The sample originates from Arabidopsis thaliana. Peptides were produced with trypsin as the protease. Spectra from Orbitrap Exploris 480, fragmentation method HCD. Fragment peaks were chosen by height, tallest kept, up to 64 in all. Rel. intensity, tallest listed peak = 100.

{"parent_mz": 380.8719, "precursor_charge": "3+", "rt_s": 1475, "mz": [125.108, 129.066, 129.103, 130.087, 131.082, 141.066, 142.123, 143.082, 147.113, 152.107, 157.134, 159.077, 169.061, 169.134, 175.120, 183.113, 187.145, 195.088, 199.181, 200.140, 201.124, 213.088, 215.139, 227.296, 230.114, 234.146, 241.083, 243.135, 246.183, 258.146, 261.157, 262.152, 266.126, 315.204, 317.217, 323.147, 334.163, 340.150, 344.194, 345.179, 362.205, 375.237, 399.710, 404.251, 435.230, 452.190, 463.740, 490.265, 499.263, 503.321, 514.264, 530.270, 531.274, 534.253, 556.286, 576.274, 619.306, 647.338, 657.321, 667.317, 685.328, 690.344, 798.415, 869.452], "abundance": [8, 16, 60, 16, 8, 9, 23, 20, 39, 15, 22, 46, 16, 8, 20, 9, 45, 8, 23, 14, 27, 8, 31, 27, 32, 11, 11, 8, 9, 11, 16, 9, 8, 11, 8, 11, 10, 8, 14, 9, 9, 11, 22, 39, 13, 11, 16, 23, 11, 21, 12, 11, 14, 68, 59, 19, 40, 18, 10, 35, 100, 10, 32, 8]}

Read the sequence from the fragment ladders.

Converting the precursor at m/z 380.8719 (3+) to neutral mass gives 1139.594 Da.

y ions: C-terminus first, starting mass water plus a proton (19.018):
y1 147.113: +128.095 = K
y2 234.146: +87.033 = S
y3 362.205: +128.059 = Q
y4 499.263: +137.058 = H
y5 556.286: +57.023 = G
y6 685.328: +129.042 = E
y7 798.415: +113.087 = L/I
y8 869.452: +71.037 = A
Whole peptide (MH+) minus the last y ion: 271.15 = a gap (residues unknown)

The steps fix <gap 271.15>ALEGHQSK, where a mass stands for residues that they leave open. Each L may be isoleucine.

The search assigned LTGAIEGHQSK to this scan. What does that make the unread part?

271.15 = LTG (calculated 271.153)
Whole peptide: calculated 1139.593 Da, measured 1139.594.

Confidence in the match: 99%
Peak annotations: 147.113 -> y1; 234.146 -> y2; 362.205 -> y3; 499.263 -> y4; 556.286 -> y5; 685.328 -> y6; 798.415 -> y7; 399.710 -> y7++; 869.452 -> y8; 435.230 -> y8++; 463.740 -> y9++; 514.264 -> y10++; 215.139 -> b2; 129.103 -> y1-H2O; 130.087 -> y1-NH3; 344.194 -> y3-H2O; 345.179 -> y3-NH3; 667.317 -> y6-H2O; 334.163 -> y6-H2O++; 187.145 -> a2; 230.114 -> internal TGA; 323.147 -> internal GHQ; 452.190 -> internal EGHQ